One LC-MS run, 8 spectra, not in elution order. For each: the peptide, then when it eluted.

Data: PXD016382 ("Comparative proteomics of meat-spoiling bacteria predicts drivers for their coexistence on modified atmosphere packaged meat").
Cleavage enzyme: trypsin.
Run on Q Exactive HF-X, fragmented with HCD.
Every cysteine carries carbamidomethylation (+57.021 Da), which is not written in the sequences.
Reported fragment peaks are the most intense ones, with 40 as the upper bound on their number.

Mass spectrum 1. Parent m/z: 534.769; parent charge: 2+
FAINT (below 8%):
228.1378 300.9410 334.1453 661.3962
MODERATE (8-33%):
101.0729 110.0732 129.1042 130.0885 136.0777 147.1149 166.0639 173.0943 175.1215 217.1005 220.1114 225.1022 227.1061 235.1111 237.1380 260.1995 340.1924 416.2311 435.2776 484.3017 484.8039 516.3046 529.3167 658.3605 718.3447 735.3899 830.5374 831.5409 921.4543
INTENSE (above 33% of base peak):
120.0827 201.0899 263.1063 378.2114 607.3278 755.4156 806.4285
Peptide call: FDAQGDFIR
Confidence: confident
Close rivals: none
Matched peaks: 101.0729 = Q immonium | 120.0827 = F immonium | 175.1215 = y1 | 235.1111 = a2 | 263.1063 = b2 | 334.1453 = b3 | 435.2776 = y3 | 607.3278 = y5 | 735.3899 = y6 | 806.4285 = y7 | 921.4543 = y8
Elution time: 43.1 minutes

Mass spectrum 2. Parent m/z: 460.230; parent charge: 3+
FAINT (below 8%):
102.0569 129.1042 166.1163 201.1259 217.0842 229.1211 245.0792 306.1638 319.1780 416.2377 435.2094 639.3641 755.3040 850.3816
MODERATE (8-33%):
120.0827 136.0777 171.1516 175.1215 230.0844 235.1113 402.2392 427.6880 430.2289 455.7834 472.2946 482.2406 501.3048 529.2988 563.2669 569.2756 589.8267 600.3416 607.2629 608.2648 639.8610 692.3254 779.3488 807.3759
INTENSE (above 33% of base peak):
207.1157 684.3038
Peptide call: RAMAVASEQEMR
Confidence: confident
Close rivals: none
Matched peaks: 102.0569 = E immonium | 175.1215 = y1 | 306.1638 = y2 | 430.2289 = b4 | 435.2094 = y3 | 501.3048 = a5 | 529.2988 = b5 | 563.2669 = y4 | 600.3416 = b6 | 779.3488 = y6 | 850.3816 = y7
Elution time: 29.3 minutes

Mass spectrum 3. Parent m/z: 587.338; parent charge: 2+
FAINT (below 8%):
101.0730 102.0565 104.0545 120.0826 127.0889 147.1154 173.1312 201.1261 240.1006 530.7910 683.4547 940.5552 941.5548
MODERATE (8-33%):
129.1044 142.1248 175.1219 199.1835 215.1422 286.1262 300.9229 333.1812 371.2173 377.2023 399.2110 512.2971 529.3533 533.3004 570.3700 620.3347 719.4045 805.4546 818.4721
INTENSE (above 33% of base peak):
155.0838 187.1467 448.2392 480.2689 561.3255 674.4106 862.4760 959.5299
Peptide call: ITPGMLLAAMR
Confidence: confident
Close rivals: none
Matched peaks: 104.0545 = M immonium | 127.0889 = int PG-CO | 155.0838 = int PG | 175.1219 = y1 | 187.1467 = a2 | 215.1422 = b2 | 286.1262 = int PGM | 377.2023 = y3 | 399.2110 = int PGML | 448.2392 = y4 | 480.2689 = y9²⁺ | 512.2971 = int PGMLL | 530.7910 = y10²⁺ | 561.3255 = y5 | 674.4106 = y6 | 805.4546 = y7 | 862.4760 = y8 | 959.5299 = y9
Elution time: 58.9 minutes

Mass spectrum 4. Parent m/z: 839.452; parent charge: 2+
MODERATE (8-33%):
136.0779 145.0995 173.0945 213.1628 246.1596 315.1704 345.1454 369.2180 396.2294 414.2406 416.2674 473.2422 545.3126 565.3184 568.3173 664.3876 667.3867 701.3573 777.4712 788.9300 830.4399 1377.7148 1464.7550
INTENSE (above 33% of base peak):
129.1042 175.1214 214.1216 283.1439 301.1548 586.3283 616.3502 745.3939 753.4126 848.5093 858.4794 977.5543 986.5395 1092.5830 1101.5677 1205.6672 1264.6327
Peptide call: TAGDKLDEAIVNYIR
Confidence: probable
Close rivals: none
Matched peaks: 136.0779 = Y immonium | 145.0995 = a2 | 173.0945 = b2 | 175.1214 = y1 | 213.1628 = int IV | 345.1454 = b4 | 473.2422 = b5 | 565.3184 = y4 | 568.3173 = b6-H2O | 586.3283 = b6 | 664.3876 = y5 | 667.3867 = y11²⁺ | 701.3573 = b7 | 753.4126 = y13²⁺ | 777.4712 = y6 | 788.9300 = y14²⁺ | 848.5093 = y7 | 977.5543 = y8 | 1092.5830 = y9 | 1205.6672 = y10
Likely interfering peptide: VNSLYDQLEAEAVAR/2 at m/z 839.44, with 214.1216 = b2 | 246.1596 = y2 | 301.1548 = b3 | 414.2406 = b4 | 416.2674 = y4 | 545.3126 = y5 | 616.3502 = y6 | 745.3939 = y7 | 858.4794 = y8 | 986.5395 = y9 | 1101.5677 = y10 | 1264.6327 = y11 | 1377.7148 = y12 | 1464.7550 = y13
Elution time: 52.9 minutes

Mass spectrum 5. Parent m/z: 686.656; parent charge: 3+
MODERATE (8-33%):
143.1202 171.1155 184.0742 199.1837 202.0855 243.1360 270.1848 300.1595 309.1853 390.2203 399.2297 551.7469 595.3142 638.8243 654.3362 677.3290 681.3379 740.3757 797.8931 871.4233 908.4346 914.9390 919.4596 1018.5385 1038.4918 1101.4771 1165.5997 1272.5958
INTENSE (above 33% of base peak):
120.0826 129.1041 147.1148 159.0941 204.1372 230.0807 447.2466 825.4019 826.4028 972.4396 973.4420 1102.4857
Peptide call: NDSFDWQFVSNKEEANK
Confidence: confident
Close rivals: none
Matched peaks: 120.0826 = F immonium | 129.1041 = y1-H2O | 147.1148 = y1 | 159.0941 = W immonium | 202.0855 = a2 | 230.0807 = b2 | 638.8243 = y11-NH3²⁺ | 740.3757 = y12²⁺ | 797.8931 = y13²⁺ | 871.4233 = y14²⁺ | 914.9390 = y15²⁺ | 919.4596 = y8 | 1018.5385 = y9 | 1165.5997 = y10
Likely interfering peptide: VGIEM(+15.99)GSSFGWGK/2 at m/z 685.84, with 204.1372 = y2 | 270.1848 = b3 | 390.2203 = y3 | 399.2297 = b4 | 825.4019 = y8 | 972.4396 = y9 | 1101.4771 = y10
Elution time: 46.5 minutes

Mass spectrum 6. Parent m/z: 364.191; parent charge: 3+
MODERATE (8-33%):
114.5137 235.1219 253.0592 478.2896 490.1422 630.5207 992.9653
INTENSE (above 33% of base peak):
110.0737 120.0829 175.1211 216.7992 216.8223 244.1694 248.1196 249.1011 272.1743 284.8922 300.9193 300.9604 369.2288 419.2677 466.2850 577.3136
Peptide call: (-17.03)-QHFTQPPPR
Confidence: confident
Close rivals: none
Matched peaks: 110.0737 = H immonium | 120.0829 = F immonium | 175.1211 = y1 | 249.1011 = b2 | 272.1743 = y2 | 369.2288 = y3 | 466.2850 = y4 | 577.3136 = y5-NH3
Elution time: 24.4 minutes

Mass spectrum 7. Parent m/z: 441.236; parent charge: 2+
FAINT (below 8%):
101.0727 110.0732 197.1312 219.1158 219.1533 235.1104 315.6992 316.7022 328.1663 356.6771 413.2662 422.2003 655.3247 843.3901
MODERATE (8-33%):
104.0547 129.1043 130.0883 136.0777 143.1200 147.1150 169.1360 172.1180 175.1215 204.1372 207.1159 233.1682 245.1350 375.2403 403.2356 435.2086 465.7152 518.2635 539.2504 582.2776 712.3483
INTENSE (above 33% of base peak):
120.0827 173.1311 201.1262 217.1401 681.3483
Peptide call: TVVFMER
Confidence: confident
Close rivals: none
Matched peaks: 104.0547 = M immonium | 120.0827 = F immonium | 173.1311 = a2 | 175.1215 = y1 | 201.1262 = b2 | 435.2086 = y3 | 582.2776 = y4 | 681.3483 = y5
Elution time: 41.0 minutes

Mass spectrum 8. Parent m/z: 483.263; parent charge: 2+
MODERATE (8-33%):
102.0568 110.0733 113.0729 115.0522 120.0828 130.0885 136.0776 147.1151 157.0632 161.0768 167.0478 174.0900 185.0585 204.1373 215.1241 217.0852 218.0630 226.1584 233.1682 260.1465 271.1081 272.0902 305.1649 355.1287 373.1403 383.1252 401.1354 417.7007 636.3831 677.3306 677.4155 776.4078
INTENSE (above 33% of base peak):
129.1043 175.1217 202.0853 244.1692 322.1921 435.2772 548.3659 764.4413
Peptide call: SNSELIFR
Confidence: confident
Close rivals: none
Matched peaks: 102.0568 = E immonium | 120.0828 = F immonium | 174.0900 = a2 | 175.1217 = y1 | 185.0585 = b2-NH3 | 202.0853 = b2 | 217.0852 = int SE | 271.1081 = b3-H2O | 272.0902 = b3-NH3 | 305.1649 = y2-NH3 | 322.1921 = y2 | 401.1354 = b4-NH3 | 435.2772 = y3 | 548.3659 = y4 | 764.4413 = y6
Elution time: 42.9 minutes